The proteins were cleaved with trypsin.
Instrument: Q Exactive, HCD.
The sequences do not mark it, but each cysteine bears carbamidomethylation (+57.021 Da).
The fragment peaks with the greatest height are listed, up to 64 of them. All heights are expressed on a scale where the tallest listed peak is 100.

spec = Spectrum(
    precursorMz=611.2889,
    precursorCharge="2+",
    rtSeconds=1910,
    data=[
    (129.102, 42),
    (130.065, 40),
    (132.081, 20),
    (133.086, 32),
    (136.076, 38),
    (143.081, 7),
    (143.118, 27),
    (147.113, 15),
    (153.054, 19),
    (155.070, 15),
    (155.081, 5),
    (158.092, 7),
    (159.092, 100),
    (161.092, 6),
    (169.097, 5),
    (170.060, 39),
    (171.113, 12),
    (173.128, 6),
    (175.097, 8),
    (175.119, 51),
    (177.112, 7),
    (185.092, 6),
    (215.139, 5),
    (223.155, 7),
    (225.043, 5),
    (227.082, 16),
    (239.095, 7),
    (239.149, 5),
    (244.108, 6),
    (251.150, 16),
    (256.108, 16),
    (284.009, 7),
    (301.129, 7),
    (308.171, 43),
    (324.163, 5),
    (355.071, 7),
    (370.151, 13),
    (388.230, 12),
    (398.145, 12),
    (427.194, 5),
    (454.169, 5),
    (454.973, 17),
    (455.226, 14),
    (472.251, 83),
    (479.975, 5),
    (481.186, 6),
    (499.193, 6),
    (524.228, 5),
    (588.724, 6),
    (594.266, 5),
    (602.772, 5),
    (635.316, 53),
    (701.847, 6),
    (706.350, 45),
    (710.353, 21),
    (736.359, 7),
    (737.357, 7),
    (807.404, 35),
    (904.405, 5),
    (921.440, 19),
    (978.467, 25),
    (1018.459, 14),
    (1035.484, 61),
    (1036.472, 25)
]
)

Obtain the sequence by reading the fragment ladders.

Precursor at m/z 611.2889 and 2+, hence neutral mass 1220.563 Da.

The y ladder begins at 19.018 (water plus a proton) and is read from the C-terminus:
y1 175.119: +156.101 = R
y? 472.251: +297.132 = an unread stretch
y? 635.316: +163.065 = Y
y? 706.350: +71.034 = A
y? 807.404: +101.054 = T
y? 921.440: +114.036 = N
y? 978.467: +57.027 = G
y? 1035.484: +57.017 = G
Mass difference, last y ion to MH+: 186.09 = W

b ladder as read from the N-terminus, with a proton (1.007) as the base:
b2 244.108: +243.101 = maybe D + Q, or E + N, or G + W; order not shown
b3 301.129: +57.021 = G

Together the steps give WGGNTAY{297.132}R, with each open stretch written as its mass.

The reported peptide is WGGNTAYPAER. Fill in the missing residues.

PAE weighs 297.132, for the gap of 297.132.
Whole peptide: calculated 1220.557 Da, measured 1220.563.

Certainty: 99%
Peak identities: 136.076 (immonium Y); 158.092 (y1-NH3); 159.092 (immonium W); 169.097 (internal-PA); 175.119 (y1); 244.108 (b2); 301.129 (b3); 398.145 (b4-NH3); 455.226 (y4-NH3); 472.251 (y4); 499.193 (b5-NH3); 602.772 (precursor-NH3 2+); 635.316 (y5); 706.350 (y6); 807.404 (y7); 904.405 (y8-NH3); 921.440 (y8); 978.467 (y9); 1018.459 (y10-NH3); 1035.484 (y10)